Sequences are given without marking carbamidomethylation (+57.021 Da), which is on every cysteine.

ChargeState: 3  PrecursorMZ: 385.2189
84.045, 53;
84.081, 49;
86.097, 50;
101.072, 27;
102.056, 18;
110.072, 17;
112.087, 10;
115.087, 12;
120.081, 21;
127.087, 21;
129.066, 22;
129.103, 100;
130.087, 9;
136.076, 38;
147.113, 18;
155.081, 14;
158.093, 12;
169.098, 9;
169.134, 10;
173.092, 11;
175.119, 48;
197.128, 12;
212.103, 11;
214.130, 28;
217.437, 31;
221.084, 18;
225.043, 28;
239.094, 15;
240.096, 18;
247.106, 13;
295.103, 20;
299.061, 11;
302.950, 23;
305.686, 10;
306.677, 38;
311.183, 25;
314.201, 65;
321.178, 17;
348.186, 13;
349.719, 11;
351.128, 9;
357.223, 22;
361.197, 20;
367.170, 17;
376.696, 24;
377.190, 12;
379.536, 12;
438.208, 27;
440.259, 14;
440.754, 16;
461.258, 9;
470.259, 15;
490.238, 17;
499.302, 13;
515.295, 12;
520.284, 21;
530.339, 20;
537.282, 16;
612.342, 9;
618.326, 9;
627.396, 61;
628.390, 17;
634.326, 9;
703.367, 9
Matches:
* QQQAAPNLRK 90%
Formula: C48H84N18O15
Mass error: -1.3 ppm
Bonds covered: 4 of 9
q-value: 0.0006
Labelled peaks:
- 84.045: Imm-Q-NH3
- 84.081: Imm-K-NH3
- 86.097: Imm-L/I
- 101.072: a1+
- 112.087: Imm-R-NH3
- 129.103: y1-H2O+
- 130.087: y1-NH3+
- 147.113: y1+
- 240.096: b2-NH3+
- 305.686: y5-NH3++
- 314.201: y5++
- 349.719: y6++
- 367.170: b3-H2O+
- 438.208: b4-H2O+
- 440.754: y8-NH3++
- 530.339: y4+
- 627.396: y5+

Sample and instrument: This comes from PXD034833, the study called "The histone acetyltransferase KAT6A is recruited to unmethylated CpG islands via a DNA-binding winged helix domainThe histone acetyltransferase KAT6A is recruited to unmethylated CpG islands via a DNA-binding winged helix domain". The sample material stems from Homo sapiens. Recorded for this sample: strain: HEK293; material: cells; extract: FLAG immunoprecipitation. Enzyme used for proteolysis: trypsin. MS2 spectra: HCD, acquired on Q Exactive HF.